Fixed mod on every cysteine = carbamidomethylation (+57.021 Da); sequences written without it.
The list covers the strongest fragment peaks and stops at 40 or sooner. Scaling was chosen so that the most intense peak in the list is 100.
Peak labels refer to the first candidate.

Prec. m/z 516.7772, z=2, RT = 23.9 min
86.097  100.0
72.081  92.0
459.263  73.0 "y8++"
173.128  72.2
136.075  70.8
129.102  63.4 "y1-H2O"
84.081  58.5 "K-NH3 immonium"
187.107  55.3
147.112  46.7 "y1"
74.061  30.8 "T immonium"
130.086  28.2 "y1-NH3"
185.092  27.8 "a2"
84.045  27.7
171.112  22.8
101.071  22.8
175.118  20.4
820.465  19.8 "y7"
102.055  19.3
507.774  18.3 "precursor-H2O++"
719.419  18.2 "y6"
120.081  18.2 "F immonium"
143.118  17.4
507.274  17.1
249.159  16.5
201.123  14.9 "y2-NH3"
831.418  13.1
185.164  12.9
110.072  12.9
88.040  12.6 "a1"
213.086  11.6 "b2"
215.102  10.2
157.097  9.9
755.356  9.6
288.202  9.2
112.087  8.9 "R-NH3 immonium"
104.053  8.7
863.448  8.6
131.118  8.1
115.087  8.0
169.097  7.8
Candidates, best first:
#1 DPTFRPTAK	very high
Modifications: none | Molecular formula: C46H73N13O14 | Share of listed intensity explained: 40% | Organism: Sparus aurata | Neutral mass: 1031.540 Da | Order not fixed by the main ion series: F4-A8

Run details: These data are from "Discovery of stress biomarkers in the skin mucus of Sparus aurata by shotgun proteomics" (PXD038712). Organism: Sparus aurata. The proteins were cleaved with trypsin. MS/MS acquired on Q Exactive.